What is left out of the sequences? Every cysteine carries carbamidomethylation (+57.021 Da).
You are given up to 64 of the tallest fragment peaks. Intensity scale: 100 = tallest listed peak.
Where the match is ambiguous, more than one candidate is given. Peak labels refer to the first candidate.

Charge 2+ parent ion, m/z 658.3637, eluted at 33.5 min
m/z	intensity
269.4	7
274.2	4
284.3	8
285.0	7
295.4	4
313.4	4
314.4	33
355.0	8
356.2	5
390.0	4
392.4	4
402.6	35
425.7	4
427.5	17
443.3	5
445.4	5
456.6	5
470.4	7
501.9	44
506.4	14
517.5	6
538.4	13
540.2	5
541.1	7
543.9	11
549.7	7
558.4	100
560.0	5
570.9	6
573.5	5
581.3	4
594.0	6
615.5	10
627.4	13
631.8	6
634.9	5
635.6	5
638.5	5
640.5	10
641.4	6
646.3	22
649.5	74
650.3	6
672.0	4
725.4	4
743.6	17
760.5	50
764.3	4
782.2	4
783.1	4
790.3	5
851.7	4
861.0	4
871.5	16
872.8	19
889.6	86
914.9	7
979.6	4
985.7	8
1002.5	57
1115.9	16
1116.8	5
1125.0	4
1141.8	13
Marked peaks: 274.2: y2, 314.4: b3, 402.6: y3, 427.5: b4, 445.4: y7²⁺, 501.9: y8²⁺, 517.5: y4, 538.4: b5-H2O, 558.4: y9²⁺, 646.3: y5, 649.5: prec-H2O²⁺, 743.6: y6-NH3, 760.5: y6, 871.5: y7-H2O, 889.6: y7, 985.7: y8-NH3, 1002.5: y8, 1115.9: y9, 1116.8: y9 iso1, 1141.8: b10
Candidate sequences:
#1 SLLLENEDKVR (99%)
Mods: none | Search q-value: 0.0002 | Precursor neutral mass: 1314.713 Da | Order taken from the database: S1-L2

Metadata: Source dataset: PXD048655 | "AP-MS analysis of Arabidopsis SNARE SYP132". The material is from Arabidopsis thaliana. Conditions of this sample: material: plasma membrane fraction, GFP-trap co-immunoprecipitate. Proteins were digested with trypsin. The spectra come from LTQ Orbitrap Elite, and fragmentation was by CID. Fragment tolerance: 0.5 m/z.